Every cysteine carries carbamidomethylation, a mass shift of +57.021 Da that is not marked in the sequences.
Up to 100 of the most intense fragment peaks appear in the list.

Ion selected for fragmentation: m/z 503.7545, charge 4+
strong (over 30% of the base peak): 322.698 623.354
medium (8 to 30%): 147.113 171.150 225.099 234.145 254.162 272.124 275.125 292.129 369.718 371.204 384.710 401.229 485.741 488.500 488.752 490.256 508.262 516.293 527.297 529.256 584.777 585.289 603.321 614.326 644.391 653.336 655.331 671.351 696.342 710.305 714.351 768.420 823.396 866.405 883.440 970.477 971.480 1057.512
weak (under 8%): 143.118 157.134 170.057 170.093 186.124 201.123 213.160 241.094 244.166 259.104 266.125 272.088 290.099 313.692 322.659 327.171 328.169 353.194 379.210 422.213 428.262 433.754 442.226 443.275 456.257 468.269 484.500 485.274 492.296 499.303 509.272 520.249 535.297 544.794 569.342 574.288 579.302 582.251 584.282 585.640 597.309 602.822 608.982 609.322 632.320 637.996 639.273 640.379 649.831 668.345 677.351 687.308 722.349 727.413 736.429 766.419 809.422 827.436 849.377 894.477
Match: [+43.0058]-GSALRGELQSSDLFHHSK - 99%
Intensity explained: 39%
Protein match: Procollagen-lysine,2-oxoglutarate 5-dioxygenase 1 (PLOD1, Q02809)
Residues: 459-476
Species: Homo sapiens
Neutral mass: 2010.989 Da
Fragment assignments:
147.113	y1
170.057	b2-H2O
170.093	y4+++
234.145	y2
241.094	b3-H2O
259.104	b3
272.088	internal SSD-H2O
290.099	internal SSD
328.169	y5++
353.194	y3-H2O
371.204	y3
384.710	y6++
428.262	internal SALR
442.226	y7++
456.257	internal LRGE
485.741	y8++
490.256	y4-H2O
508.262	y4
520.249	y9-H2O++
529.256	y9++
584.282	y10-H2O++
584.777	y10-NH3++
608.982	y16+++
637.996	y17+++
649.831	y11++
655.331	y5
696.342	b7-H2O
714.351	b7
768.420	y6
809.422	b8-H2O
827.436	b8
866.405	y7-NH3
883.440	y7
970.477	y8
971.480	y8 isotope
1057.512	y9

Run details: Derived from Homo sapiens. The sample: strain: U2OS; treatment: hydroxyurea; time: 2 h; extract: His10-SUMO-2 conjugate purification (denaturing). Peptides were produced with trypsin as the protease. The spectra were recorded with HCD fragmentation.